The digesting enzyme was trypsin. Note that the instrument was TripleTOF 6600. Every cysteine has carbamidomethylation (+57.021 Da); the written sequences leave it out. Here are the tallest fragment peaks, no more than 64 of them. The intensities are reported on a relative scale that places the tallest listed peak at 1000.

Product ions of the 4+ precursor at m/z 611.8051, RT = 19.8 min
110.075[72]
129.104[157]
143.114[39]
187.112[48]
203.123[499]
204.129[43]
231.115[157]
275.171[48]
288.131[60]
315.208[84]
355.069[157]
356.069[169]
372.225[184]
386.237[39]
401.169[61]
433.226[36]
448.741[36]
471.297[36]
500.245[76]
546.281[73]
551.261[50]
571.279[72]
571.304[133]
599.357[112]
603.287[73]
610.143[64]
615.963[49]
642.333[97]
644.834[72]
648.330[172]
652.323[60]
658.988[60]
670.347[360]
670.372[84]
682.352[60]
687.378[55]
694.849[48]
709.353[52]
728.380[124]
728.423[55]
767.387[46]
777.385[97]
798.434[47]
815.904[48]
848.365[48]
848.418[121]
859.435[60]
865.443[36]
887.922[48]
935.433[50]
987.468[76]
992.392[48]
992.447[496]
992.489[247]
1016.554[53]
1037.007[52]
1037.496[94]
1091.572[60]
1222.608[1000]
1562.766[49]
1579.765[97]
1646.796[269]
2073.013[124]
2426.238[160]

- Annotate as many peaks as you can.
  y1-H2O (129.104), y2-NH3 (187.112), y2 (204.129), y3 (275.171), y4 (372.225), b3 (401.169), y8++ (433.226), b8-NH3++ (448.741), y5 (471.297), b4 (500.245), b5 (571.279), y10++ (571.304), y6 (599.357), b15+++ (615.963), y11++ (644.834), b11++ (652.323), b6 (670.347), y12++ (709.353), y7 (728.380), b7 (798.434), y8-NH3 (848.418), y8 (865.443), y15++ (887.922), b16++ (987.468), b17++ (1037.007), b17++ isotope (1037.496), precursor++ (1222.608), b13-NH3 (1562.766), b13 (1579.765), y14 (1646.796), b17 (2073.013)

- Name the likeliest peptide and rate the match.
  ERDVAVKDNEFIYHEQVPAGK
Posterior probability: 0.99
Also possible: none in contention